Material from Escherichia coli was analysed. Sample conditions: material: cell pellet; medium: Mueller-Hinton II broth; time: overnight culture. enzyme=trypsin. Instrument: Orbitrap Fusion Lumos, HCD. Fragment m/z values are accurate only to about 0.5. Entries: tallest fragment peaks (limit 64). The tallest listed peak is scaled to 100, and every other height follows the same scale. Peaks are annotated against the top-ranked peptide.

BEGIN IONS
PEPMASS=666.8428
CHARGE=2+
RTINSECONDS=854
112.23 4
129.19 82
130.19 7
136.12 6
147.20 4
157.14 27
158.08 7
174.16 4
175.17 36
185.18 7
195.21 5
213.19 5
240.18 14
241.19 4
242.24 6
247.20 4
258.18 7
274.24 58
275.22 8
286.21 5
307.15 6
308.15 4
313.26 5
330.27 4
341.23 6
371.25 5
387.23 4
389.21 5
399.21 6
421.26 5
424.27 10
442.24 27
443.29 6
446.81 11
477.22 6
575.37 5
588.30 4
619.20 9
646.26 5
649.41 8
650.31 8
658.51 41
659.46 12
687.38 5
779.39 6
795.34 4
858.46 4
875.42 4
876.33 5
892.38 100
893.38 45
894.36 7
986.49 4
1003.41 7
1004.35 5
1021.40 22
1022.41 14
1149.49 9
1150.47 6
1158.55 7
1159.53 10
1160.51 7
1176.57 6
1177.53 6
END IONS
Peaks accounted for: 175.17 = y1, 646.26 = y5, 858.46 = y7, 986.49 = y8, 1176.57 = y9, 588.30 = b4, 687.38 = b5, 157.14 = y1-H2O, 387.23 = y3-NH3, 1159.53 = y9-NH3, 330.27 = b2-NH3, 129.19 = a1, 1160.51 = y9-NH3 M+1
Possible identities:
* RW[Trp->Kynurenin]QIVNQNDR (prob. 90%)
Mods: oxidation to kynurenine on W2
Chemical formula: C55H89N21O18
Calculated monoisotopic mass: 1331.6694 Da
Backbone bonds with an ion: 6 of 9
Source protein: Aldose 1-epimerase (galM, P0A9C3)
Organism: Escherichia coli
Observed mass: 1331.671 Da